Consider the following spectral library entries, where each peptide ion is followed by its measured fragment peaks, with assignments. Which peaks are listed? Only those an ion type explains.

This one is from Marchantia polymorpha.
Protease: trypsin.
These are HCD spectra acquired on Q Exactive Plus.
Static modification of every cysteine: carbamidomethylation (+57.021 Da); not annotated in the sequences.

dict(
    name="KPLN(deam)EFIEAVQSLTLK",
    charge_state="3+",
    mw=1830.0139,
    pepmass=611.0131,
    peak_list={101.071: (15, "immonium Q"), 102.055: (41, "immonium E"), 120.080: (94, "immonium F"), 129.102: (37, "y1-H2O"), 130.086: (9, "y1-NH3"), 143.117: (21, "internal AV-CO"), 147.112: (32, "y1"), 171.112: (11, "internal AV"), 173.092: (11, "internal EA-CO"), 173.127: (17, "internal SL-CO"), 201.085: (11, "internal EA"), 201.122: (10, "internal SL"), 215.138: (12, "internal LT"), 228.133: (10, "internal VQ"), 233.164: (15, "internal FI-CO"), 260.196: (20, "y2"), 261.159: (10, "internal FI"), 336.204: (12, "y6-H2O 2+"), 361.242: (28, "y3"), 474.323: (11, "y4"), 561.358: (58, "y5"), 583.303: (23, "b5"), 602.281: (8, "internal PLN(deam)EF"), 672.391: (42, "y6-NH3"), 689.416: (76, "y6"), 730.374: (100, "b6"), 788.486: (42, "y7"), 843.453: (38, "b7"), 859.526: (38, "y8"), 972.504: (37, "b8"), 988.565: (30, "y9"), 1043.537: (46, "b9")}
)
Estimated confidence: good, 95%

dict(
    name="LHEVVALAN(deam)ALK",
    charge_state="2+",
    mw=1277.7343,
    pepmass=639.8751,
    peak_list={102.055: (8, "immonium E"), 110.071: (31, "immonium H"), 129.102: (46, "y1-H2O"), 130.086: (15, "y1-NH3"), 147.112: (29, "y1"), 157.133: (6, "internal AL-CO"), 171.112: (5, "internal VA"), 185.128: (7, "internal AL"), 187.070: (5, "internal AN(deam)"), 223.155: (20, "a2"), 251.150: (100, "b2"), 260.196: (12, "y2"), 267.107: (14, "internal HE"), 331.233: (25, "y3"), 362.182: (5, "b3-H2O"), 380.192: (51, "b3"), 446.259: (27, "y4"), 465.242: (6, "internal HEVV"), 479.259: (14, "b4"), 517.300: (15, "y5"), 578.326: (6, "b5"), 583.332: (37, "y11 2+"), 649.365: (8, "b6"), 701.420: (18, "y7"), 800.488: (20, "y8"), 899.555: (24, "y9"), 1010.578: (6, "y10-H2O"), 1028.596: (43, "y10")}
)
Estimated confidence: firm, 99%